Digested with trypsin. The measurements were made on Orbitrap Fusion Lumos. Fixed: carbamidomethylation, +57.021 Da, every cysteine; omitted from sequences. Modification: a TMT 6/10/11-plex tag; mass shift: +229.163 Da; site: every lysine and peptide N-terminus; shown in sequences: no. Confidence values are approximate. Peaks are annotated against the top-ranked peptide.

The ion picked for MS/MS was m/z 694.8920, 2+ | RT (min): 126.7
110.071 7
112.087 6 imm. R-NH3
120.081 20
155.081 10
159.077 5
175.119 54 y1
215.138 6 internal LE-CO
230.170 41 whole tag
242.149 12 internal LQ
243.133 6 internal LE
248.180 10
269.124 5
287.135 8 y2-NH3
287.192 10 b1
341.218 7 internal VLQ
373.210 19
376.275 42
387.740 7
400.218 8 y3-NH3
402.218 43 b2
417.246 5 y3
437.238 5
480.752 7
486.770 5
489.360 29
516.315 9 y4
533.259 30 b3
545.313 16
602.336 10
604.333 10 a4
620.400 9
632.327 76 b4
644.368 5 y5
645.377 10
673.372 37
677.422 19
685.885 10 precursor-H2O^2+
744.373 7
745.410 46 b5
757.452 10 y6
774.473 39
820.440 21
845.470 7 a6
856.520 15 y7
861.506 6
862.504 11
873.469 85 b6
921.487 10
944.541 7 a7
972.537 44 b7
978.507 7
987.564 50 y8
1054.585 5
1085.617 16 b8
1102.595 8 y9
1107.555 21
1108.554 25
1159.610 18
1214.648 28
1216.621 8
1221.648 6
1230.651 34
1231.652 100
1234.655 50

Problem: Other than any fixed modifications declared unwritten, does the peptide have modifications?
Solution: No, none.

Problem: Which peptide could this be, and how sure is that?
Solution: GDMVLQVLER - 99%